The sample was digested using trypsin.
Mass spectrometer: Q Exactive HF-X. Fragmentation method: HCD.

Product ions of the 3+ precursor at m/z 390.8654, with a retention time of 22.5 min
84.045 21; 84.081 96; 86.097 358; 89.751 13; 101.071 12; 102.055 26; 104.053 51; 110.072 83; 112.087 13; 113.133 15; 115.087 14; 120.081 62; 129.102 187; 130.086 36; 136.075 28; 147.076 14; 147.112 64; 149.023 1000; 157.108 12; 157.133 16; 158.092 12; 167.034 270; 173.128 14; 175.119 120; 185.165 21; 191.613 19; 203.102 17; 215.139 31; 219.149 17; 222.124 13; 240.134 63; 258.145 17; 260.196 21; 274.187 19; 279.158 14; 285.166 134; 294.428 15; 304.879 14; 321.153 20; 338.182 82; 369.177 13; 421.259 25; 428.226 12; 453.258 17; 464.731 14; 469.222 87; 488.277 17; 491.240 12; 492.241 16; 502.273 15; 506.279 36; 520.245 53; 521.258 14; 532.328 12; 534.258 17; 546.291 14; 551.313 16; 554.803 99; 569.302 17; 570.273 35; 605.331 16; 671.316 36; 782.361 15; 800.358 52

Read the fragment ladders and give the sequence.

The precursor at m/z 390.8654, charge 3+, has a neutral mass of 1169.574 Da.

y-ion series, C-terminus onward, starting at 19.018 (water plus a proton):
y1 175.119: +156.101 = R
y2 338.182: +163.063 = Y
y3 469.222: +131.040 = M
y4 570.273: +101.051 = T
y5 671.316: +101.043 = T
y6 800.358: +129.042 = E
Step from the final y ion to the whole peptide (MH+): 370.22 = unidentified residues

These steps get as far as <gap 370.22>ETTMYR, leaving the gaps open.

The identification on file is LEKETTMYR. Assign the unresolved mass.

370.22: LEK, 370.222 by calculation
Peptide mass: 1169.575 Da (calculated).

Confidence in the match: very strong, 99%
Matched peaks: [(84.05, "immonium E-H2O"), (84.08, "immonium K-NH3"), (86.10, "immonium L/I"), (102.06, "immonium E"), (104.05, "immonium M"), (112.09, "immonium R-NH3"), (136.08, "immonium Y"), (157.11, "y1-H2O"), (158.09, "y1-NH3"), (175.12, "y1"), (215.14, "a2"), (321.15, "y2-NH3"), (338.18, "y2"), (464.73, "y7 2+"), (469.22, "y3"), (520.25, "y8-H2O 2+"), (570.27, "y4"), (671.32, "y5"), (800.36, "y6")]